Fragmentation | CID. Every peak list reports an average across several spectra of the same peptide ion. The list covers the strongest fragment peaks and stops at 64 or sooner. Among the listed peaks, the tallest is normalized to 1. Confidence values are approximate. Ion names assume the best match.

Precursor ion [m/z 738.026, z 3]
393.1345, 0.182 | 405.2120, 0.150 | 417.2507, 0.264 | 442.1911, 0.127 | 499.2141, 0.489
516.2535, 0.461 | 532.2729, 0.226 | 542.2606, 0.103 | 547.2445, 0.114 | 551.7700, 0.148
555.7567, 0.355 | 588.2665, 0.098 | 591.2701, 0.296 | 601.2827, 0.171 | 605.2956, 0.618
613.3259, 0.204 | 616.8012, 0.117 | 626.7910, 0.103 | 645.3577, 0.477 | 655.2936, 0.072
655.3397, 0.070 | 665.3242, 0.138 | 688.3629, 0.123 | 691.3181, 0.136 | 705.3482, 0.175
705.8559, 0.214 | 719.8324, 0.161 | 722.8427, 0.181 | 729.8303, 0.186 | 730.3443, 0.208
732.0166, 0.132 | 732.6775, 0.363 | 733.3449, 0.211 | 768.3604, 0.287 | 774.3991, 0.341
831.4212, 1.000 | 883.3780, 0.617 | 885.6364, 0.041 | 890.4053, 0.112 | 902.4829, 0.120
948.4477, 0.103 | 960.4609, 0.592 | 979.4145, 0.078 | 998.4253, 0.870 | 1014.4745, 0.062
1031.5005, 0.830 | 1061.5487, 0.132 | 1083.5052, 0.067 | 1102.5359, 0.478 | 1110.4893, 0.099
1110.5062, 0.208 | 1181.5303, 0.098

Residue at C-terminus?
R (arginine).

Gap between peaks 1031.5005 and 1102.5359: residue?
The match is alanine (A): gap 71.0354, residue mass 71.0371.

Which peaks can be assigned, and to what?
417.2507 = y3, 532.2729 = y4, 645.3577 = y5, 774.3991 = y6, 831.4212 = y7, 960.4609 = y8, 1031.5005 = y9, 516.2535 = y9++, 1102.5359 = y10, 551.7700 = y10++, 665.3242 = y12++, 722.8427 = y13++, 605.2956 = b5, 768.3604 = b6, 883.3780 = b7, 442.1911 = b7++, 499.2141 = b8++, 1110.5062 = b9, 555.7567 = b9++, 1181.5303 = b10, 591.2701 = b10++, 626.7910 = b11++, 691.3181 = b12++, 719.8324 = b13++, 1014.4745 = y9-NH3, 588.2665 = b5-NH3, 979.4145 = b8-H2O, 547.2445 = b9-NH3++, 732.0166 = precursor-H2O+++, 393.1345 = int YDN

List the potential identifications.
RVEGYYDNLAAEGELDNKR
How sure: 0.99